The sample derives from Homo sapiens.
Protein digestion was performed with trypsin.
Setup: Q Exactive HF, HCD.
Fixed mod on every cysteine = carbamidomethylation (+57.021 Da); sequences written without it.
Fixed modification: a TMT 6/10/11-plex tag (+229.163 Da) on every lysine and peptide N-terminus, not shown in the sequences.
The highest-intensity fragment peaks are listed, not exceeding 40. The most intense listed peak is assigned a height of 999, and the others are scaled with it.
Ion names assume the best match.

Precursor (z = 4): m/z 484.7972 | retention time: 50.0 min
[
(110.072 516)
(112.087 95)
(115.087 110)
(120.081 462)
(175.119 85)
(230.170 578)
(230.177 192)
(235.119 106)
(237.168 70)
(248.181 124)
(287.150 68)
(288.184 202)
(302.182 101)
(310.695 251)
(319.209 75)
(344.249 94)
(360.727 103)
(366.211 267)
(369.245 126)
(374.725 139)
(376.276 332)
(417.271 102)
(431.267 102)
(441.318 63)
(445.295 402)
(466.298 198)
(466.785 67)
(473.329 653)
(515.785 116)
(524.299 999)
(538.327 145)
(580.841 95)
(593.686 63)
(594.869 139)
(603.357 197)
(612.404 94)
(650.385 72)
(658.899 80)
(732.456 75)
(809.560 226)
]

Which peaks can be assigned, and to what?
y1 +K	376.276
y2 +P	473.329
y2 2+	237.168
y5 2+ +LFR	445.295
y7 2+ +AD	538.327
y8 2+ +I	594.869
y9 2+ +Q	658.899
b3 2+ +RPH	310.695
b4 2+ +Q	374.725
b5 2+ +I	431.267
b6 2+ +A	466.785
b7 2+ +D	524.299
b8 2+ +L	580.841
y3-NH3	612.404
y9-NH3 2+	650.385
b2-NH3	466.298
b3-NH3	603.357
b3-NH3 2+	302.182
b4-NH3 2+	366.211
b7-NH3 2+	515.785
internal PH	235.119
Imm-H	110.072
Imm-R-NH3	112.087
Imm-F	120.081
tag ion	230.170

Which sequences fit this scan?
* RPHQIADLFRPK (prob. 0.99)

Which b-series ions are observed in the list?
b3, b4, b5, b6, b7 and b8.

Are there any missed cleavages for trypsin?
No, none.